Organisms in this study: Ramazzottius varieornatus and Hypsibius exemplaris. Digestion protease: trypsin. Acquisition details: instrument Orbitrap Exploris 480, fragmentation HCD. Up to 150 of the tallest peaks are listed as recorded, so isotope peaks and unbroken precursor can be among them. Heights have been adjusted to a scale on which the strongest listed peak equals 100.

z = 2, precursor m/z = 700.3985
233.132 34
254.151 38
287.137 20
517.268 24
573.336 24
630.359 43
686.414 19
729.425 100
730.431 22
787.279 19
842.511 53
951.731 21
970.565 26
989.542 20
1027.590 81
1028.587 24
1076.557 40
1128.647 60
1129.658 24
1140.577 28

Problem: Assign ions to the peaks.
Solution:
ion	m/z
y4	517.27
y5	630.36
y6	729.43
y7	842.51
y8	970.57
y9	1027.59
y10	1128.65
b3-H2O	254.15
TGQ internal	287.14
y6+i	730.43
y9+i	1028.59
y10+i	1129.66

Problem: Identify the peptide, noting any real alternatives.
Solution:
* ASITGQIVLENVR, probability 0.99

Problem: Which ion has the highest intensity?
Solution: The ion at m/z 729.425 is y6, corresponding to the last 6 residues (VLENVR), charge 1+.

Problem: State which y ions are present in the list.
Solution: y4, y5, y6, y7, y8, y9 and y10.